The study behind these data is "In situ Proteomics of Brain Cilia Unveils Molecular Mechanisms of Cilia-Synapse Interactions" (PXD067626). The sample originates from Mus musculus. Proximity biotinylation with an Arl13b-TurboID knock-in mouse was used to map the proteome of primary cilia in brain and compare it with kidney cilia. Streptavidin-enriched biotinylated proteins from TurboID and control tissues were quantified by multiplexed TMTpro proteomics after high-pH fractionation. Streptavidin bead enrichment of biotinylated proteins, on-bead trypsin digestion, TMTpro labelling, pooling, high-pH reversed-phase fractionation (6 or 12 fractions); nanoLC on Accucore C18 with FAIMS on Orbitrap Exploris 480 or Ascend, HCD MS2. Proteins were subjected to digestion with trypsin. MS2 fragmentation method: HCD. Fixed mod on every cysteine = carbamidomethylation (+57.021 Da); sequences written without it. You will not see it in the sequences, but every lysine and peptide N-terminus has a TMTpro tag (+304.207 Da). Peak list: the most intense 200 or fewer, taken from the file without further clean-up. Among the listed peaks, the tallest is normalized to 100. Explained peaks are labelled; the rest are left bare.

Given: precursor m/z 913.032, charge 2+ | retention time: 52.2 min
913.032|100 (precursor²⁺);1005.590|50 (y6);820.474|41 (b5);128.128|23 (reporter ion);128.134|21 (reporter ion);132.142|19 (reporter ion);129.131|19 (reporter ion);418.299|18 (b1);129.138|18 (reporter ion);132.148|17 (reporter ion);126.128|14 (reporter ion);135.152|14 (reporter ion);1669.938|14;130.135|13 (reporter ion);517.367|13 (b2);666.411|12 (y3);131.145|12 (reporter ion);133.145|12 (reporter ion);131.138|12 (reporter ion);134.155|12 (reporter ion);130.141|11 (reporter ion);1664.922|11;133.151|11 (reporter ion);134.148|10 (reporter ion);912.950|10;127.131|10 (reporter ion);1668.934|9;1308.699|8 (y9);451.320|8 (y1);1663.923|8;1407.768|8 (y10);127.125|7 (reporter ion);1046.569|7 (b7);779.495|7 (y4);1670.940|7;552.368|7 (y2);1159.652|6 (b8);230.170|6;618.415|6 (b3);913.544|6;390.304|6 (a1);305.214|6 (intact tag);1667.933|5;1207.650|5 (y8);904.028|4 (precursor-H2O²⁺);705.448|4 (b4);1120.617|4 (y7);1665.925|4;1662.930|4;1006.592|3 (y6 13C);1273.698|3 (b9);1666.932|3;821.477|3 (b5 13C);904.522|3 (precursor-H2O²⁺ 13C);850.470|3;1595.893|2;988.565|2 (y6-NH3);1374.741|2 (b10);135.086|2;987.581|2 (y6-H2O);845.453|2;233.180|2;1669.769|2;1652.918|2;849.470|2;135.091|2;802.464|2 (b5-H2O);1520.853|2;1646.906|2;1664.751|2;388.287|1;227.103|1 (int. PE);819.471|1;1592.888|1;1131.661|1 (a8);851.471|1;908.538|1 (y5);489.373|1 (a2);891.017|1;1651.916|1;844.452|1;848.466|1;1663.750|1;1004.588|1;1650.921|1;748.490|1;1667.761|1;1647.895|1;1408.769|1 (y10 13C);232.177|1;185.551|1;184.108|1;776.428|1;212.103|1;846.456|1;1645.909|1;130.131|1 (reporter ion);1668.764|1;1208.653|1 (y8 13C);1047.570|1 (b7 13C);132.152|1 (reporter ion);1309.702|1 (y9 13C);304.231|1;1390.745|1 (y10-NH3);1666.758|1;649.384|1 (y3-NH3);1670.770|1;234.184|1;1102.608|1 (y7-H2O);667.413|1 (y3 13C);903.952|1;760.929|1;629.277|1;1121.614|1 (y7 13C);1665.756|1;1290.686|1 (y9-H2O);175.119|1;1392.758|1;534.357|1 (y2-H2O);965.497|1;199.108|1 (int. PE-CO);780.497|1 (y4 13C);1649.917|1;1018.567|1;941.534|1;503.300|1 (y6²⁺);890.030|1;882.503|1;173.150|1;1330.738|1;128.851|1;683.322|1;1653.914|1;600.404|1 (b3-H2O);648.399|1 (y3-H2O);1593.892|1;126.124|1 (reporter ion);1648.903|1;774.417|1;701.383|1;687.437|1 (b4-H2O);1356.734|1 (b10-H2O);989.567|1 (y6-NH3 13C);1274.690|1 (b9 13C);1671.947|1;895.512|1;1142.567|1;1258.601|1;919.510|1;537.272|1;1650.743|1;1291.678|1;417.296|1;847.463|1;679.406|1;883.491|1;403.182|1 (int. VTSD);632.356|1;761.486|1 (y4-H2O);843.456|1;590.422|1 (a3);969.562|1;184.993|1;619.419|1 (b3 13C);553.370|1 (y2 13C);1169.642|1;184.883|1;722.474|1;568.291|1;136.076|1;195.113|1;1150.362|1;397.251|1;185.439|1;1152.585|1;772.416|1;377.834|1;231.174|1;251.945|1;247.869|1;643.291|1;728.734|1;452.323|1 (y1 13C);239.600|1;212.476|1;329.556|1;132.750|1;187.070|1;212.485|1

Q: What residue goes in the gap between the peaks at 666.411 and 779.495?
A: Spacing 113.084 -> leucine or isoleucine (L/I), residue mass 113.084.

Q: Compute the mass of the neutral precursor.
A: With 1.00728 as the proton mass, (m/z − 1.00728) × 2 = 1824.049 Da.

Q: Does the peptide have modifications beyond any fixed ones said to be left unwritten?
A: No, nothing to report.

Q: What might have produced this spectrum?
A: LVTSDPEINTK, probability 99%

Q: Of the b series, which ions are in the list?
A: b1, b2, b3, b4, b5, b7, b8, b9 and b10.

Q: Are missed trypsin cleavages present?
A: There are none.

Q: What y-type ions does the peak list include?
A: y1, y2, y3, y4, y5, y6, y7, y8, y9 and y10.

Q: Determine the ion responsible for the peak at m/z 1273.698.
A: The annotation at m/z 1273.698 is b9, which stands for the first 9 residues (LVTSDPEIN), charge 1+.